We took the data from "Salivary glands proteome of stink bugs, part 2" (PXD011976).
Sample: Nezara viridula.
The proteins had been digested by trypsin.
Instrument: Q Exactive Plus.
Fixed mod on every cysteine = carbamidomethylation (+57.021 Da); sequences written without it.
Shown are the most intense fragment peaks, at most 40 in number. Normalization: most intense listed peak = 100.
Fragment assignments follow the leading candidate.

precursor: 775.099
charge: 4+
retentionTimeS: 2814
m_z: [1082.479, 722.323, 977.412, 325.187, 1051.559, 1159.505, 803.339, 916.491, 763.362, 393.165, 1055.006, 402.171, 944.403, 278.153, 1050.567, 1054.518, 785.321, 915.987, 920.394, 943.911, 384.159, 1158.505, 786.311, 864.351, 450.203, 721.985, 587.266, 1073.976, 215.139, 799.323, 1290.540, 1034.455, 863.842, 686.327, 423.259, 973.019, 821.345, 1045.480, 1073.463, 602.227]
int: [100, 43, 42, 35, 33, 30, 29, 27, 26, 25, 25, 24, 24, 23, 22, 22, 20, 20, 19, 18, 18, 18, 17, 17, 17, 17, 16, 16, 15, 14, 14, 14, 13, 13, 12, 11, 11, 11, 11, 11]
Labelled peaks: 278.153 (y(2) +MK), 450.203 (y(4) +GD), 587.266 (y(5) +H), 686.327 (y(6) +V), 1159.505 (y(10)), 1290.540 (y(11) +M), 799.323 (y(13)++ +CF), 863.842 (y(14)++ +E), 920.394 (y(15)++ +I), 977.412 (y(16)++ +N), 1082.479 (y(18)++ +PL), 721.985 (y(18)+++), 821.345 (b(8)), 1073.463 (y(18)-H2O++), 1073.976 (y(18)-NH3++), 602.227 (b(6)-NH3), 803.339 (b(8)-H2O), 215.139 (int(TL)), 325.187 (int(PLN)), 864.351 (y(14)++ isotope)
Candidate sequences:
#1 QMSANSTTLPLNIECFMDDKDVHGDMK (confidence 90%)
Chemical formula: C128H205N35O46S4
Theoretical neutral mass: 3096.3661 Da
Cleavages seen: 12 of 26
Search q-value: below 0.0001
Organism: Nezara viridula
Measured neutral mass: 3096.367 Da
Order taken from the database: Q1-T8, P10-L11, C15-F16, D18-D21, G24-D25, M26-K27